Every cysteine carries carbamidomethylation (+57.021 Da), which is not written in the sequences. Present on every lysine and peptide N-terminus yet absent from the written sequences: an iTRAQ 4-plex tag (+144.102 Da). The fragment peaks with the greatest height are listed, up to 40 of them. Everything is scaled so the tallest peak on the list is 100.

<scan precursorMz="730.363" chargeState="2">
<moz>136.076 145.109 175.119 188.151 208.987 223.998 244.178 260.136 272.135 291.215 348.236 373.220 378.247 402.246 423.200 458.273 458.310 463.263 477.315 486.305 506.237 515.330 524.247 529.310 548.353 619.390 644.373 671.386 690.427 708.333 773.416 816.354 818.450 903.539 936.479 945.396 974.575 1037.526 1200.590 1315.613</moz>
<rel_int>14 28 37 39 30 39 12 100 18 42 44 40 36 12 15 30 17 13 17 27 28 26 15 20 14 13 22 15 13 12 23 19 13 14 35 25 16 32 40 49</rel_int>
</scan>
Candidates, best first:
1) DYTYEELLNR [confident]
Elemental formula: C62[13C]3H98N15[15N]O22; Theoretical neutral mass: 1458.7113 Da; Intensity explained: 46%; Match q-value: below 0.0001; Protein match: Eukaryotic translation initiation factor 2 subunit 2 (Eif2s2, Q99L45); Protein positions: 171-180; Taxon: Mus musculus
What each peak is: imm(Y) 136.076, tag ion 145.109, y1 175.119, b1 260.136, y2-NH3 272.135, y3 402.246, b2 423.200, b3-H2O 506.237, y4 515.330, b3 524.247, y5 644.373, y6 773.416, b5 816.354, y7 936.479, b6 945.396, y8 1037.526, y9 1200.590

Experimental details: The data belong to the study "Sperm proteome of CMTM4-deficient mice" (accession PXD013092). Species: Mus musculus. Recorded for this sample: material: sperm; itraq mix: Cmtm4 knockout and wild type. Proteins were proteolysed with trypsin. Measured on Q Exactive.